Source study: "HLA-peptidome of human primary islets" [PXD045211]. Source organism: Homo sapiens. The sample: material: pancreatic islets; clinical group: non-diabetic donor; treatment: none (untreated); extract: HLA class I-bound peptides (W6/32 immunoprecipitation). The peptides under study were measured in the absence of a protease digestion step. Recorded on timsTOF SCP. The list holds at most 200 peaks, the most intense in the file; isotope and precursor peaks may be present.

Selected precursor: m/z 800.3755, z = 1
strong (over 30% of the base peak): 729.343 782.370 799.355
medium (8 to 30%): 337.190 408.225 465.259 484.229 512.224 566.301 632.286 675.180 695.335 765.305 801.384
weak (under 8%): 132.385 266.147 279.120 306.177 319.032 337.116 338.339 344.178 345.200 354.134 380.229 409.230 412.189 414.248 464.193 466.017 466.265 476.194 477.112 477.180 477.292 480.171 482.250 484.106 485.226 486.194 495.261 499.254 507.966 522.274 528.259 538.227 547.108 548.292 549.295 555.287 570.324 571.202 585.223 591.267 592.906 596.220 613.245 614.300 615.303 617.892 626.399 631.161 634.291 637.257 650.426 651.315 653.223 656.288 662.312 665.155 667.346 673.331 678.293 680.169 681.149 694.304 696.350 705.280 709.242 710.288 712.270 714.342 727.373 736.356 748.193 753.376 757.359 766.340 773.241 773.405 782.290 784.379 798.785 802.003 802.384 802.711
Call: APPAAGTES (99%)
PTMs: none | Formula: C33H53N9O14 | Error: -3.7 ppm | Cleavages seen: 8 of 8 | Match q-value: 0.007 | Protein match: Trypsin-2 (PRSS2, P07478) | Protein's organism: Homo sapiens | Stretches of unproven order: none
Marked peaks:
b3: 266.147
b4: 337.190
a5: 380.229
b5: 408.225
b5 isotope: 409.230
y5: 464.193
b6: 465.259
b6 isotope: 466.265
internal PPAAGT: 495.261
b7-H2O: 548.292
b7: 566.301
y7-H2O: 614.300
y7: 632.286
a8: 667.346
b8: 695.335
b8 isotope: 696.350
y8: 729.343
parent-H2O: 782.370